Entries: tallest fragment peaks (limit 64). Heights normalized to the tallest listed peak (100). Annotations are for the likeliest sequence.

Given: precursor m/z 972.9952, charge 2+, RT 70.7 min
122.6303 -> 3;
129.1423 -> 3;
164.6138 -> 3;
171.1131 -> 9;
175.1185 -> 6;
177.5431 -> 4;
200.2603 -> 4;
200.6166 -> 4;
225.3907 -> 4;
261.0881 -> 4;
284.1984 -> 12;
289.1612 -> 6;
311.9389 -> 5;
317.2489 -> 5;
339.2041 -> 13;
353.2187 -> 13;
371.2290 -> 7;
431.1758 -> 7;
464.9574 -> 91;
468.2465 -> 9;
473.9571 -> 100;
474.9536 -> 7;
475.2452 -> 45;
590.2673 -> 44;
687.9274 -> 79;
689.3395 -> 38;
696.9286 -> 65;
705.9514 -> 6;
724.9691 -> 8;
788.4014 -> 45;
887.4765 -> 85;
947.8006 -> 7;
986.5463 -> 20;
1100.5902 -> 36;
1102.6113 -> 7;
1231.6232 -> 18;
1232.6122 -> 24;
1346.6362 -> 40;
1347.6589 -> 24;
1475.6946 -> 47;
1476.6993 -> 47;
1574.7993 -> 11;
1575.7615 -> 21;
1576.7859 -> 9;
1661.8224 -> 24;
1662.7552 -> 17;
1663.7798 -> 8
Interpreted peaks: 175.1185 -> y1 +R; 289.1612 -> y2 +N; 475.2452 -> y3 +W; 590.2673 -> y4 +D; 689.3395 -> y5 +V; 788.4014 -> y6 +V; 887.4765 -> y7 +V; 986.5463 -> y8 +V; 1100.5902 -> y9 +N; 1231.6232 -> y10 +M; 1346.6362 -> y11 +D; 1475.6946 -> y12 +E; 1661.8224 -> y14 +SV; 171.1131 -> b2 +GL; 284.1984 -> b3 +L; 371.2290 -> b4 +S; 353.2187 -> b4-H2O; 431.1758 -> SVED internal; 1476.6993 -> y12 M+1
Peptide: GLLSVEDMNVVVVDWNR
How sure: confident
Cleavages seen: 15 of 16; Protein: Lipase member H (LIPH, Q8WWY8); Residues: 94-110; Protein's organism: Homo sapiens; Neutral mass: 1943.976 Da; Order not fixed by the main ion series: G1-L2

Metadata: Derived from Homo sapiens. The proteins underwent trypsin digestion. Acquired with HCD fragmentation.